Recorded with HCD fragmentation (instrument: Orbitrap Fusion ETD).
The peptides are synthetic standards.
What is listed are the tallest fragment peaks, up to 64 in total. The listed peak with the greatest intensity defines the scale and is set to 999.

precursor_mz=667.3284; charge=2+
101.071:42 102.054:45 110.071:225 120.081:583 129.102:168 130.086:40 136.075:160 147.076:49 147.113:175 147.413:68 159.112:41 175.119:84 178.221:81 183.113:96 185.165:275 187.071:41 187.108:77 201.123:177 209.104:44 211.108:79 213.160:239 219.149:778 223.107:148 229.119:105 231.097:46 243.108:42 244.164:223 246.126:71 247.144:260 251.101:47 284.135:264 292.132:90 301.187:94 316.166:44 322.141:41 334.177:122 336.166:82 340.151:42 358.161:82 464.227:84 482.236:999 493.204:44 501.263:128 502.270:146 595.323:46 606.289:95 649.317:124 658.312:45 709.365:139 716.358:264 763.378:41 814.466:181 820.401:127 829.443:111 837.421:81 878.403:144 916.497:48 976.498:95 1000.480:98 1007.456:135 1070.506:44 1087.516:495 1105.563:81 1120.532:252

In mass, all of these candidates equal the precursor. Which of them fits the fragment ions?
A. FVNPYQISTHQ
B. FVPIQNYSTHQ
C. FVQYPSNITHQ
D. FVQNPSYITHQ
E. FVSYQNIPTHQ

E. Match counts for b and y ions: 4 for A, 4 for B, 4 for C, 4 for D and 10 for E.

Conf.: very strong
Annotation: 101.071 Q immonium, 110.071 H immonium, 120.081 F immonium, 136.075 Y immonium, 147.076 y1, 159.112 int. VS-CO, 187.108 int. VS, 219.149 a2, 223.107 int. SY-CO, 243.108 int. QN, 247.144 b2, 251.101 int. SY, 284.135 y2, 292.132 int. YQ, 316.166 b3-H2O, 334.177 b3, 336.166 int. PTH, 464.227 y4-H2O, 482.236 y4, 493.204 int. SYQN, 595.323 y5, 709.365 y6, 820.401 y7-NH3, 837.421 y7, 1000.480 y8, 1087.516 y9